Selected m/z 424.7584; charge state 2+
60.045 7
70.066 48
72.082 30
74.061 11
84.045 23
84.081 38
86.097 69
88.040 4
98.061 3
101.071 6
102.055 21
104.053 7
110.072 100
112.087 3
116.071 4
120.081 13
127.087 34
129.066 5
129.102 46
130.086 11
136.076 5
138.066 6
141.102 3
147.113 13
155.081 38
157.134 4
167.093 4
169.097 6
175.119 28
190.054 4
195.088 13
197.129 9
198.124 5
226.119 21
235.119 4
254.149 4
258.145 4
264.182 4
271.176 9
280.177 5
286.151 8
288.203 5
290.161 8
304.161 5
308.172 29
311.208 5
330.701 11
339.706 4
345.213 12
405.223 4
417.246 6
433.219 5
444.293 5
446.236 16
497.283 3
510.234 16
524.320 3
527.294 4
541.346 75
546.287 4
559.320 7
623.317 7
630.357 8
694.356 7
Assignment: LGHPGVIR (0.95)
Elemental formula: C38H65N13O9 | Precursor mass error: -0.7 ppm | Explained intensity: 56% | Bond coverage: 5 of 7 | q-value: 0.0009 | Neutral mass: 847.502 Da
Fragment ions:
immonium P: 70.066
immonium V: 72.082
immonium L/I: 86.097
immonium H: 110.072
immonium R-NH3: 112.087
int. PG-CO: 127.087
int. PG: 155.081
int. GH-CO: 167.093
y(1): 175.119
int. GH: 195.088
int. HP: 235.119
int. PGV: 254.149
y(5)++: 271.176
a(3): 280.177
y(2): 288.203
b(3)-H2O: 290.161
b(3): 308.172
y(6)++: 339.706
b(4): 405.223
y(4): 444.293
y(5)-NH3: 524.320
y(5): 541.346

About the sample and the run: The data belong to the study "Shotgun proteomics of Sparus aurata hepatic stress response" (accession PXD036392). The sample material stems from Sparus aurata. Liver proteins extracted in urea/thiourea/CHAPS, cleaned up, SP3 digestion with Trypsin/LysC; 500 ng peptides on nanoLC (50 cm C18 EASY-Spray) coupled to Q Exactive, positive-mode DDA top-10 HCD, label-free. Protease used: trypsin. Data acquired on Q Exactive.